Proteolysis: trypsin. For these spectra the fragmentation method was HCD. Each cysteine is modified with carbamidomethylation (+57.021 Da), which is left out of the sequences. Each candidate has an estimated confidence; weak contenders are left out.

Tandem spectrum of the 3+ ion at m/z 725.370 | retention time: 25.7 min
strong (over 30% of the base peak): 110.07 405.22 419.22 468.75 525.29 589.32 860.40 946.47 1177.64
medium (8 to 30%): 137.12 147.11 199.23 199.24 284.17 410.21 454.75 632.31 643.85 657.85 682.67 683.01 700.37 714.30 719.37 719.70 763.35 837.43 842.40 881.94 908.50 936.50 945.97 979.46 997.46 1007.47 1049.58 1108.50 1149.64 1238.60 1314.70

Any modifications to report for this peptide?
No modification to report.

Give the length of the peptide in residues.
A total of 20 residues.

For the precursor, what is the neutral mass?
2173.088 Da = 3 × (m/z − 1.00728).

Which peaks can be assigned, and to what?
imm(H) = 110.07; y8 = 860.40; b8^2 = 419.22; b9^2 = 468.75; b11 = 1177.64; b10^2 = 525.29; b18^2+i = 946.47; b11^2 = 589.32; b8 = 837.43; b7 = 700.37; prec-NH3^3 = 719.70; b18^2 = 945.97; b8-H2O^2 = 410.21; b12^2 = 657.85; y9 = 997.46; b10 = 1049.58; b12 = 1314.70; a9 = 908.50; b9 = 936.50; prec-H2O^3 = 719.37; y6 = 632.31; y11 = 1238.60; y10-NH3 = 1108.50; y1 = 147.11; a11 = 1149.64; b16^2 = 881.94; y7 = 763.35; y2 = 284.17

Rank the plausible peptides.
GRINATSHVIQHPMYGAGHK
Confidence in the match: 99%
Also possible: none

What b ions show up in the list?
b7, b8, b9, b10, b11, b12, b16 and b18.

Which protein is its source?
Dual E2 ubiquitin-conjugating enzyme/E3 ubiquitin-protein ligase BIRC6 (BIRC6, Q9NR09), residues 3835 to 3854.

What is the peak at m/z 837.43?
m/z 837.43 is b8: the first 8 residues (GRINATSH), charge 1+.